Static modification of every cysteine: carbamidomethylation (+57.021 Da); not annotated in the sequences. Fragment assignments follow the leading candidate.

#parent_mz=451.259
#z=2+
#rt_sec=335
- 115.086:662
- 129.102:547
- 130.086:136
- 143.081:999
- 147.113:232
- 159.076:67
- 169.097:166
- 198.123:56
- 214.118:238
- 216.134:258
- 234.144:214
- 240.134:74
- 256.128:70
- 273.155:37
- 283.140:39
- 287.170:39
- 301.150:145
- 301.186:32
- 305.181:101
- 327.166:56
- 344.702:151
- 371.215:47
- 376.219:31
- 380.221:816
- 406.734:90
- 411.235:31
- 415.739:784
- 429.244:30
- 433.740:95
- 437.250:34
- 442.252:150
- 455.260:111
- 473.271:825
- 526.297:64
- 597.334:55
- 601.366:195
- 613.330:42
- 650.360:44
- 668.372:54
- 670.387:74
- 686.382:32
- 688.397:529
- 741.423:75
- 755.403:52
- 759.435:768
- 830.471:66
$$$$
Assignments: {"115.09": "a2", "129.10": "y1-H2O", "130.09": "y1-NH3", "143.08": "b2", "147.11": "y1", "159.08": "internal AS", "169.10": "internal PA", "214.12": "b3", "216.13": "y2-H2O", "234.14": "y2", "240.13": "internal PAA", "273.16": "a4", "283.14": "b4-H2O", "287.17": "y3-H2O", "301.15": "b4", "301.19": "y6 2+", "305.18": "y3", "327.17": "internal PAAS", "344.70": "y7 2+", "371.22": "y8-H2O 2+", "376.22": "y4", "380.22": "y8 2+", "406.73": "y9-H2O 2+", "411.24": "b5-H2O", "415.74": "y9 2+", "429.24": "b5", "442.25": "prec-H2O 2+", "455.26": "y5-H2O", "473.27": "y5", "526.30": "b6", "597.33": "b7", "601.37": "y6", "650.36": "b8-H2O", "668.37": "b8", "670.39": "y7-H2O", "688.40": "y7", "741.42": "y8-H2O", "755.40": "b9", "759.44": "y8", "830.47": "y9"}
Possible identities:
* AAASKPAASK, very high, 99%
Modified residues: none
Chemical formula: C38H68N12O13
Theoretical neutral mass: 900.5029 Da
Backbone bonds with an ion: 9 of 9
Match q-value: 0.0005

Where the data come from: Sample details: material: biological traces on historical clothing; extract: SDS-PAGE single band, trypsin digest. Enzymatic digestion was performed using trypsin. Acquisition was done on Orbitrap Astral.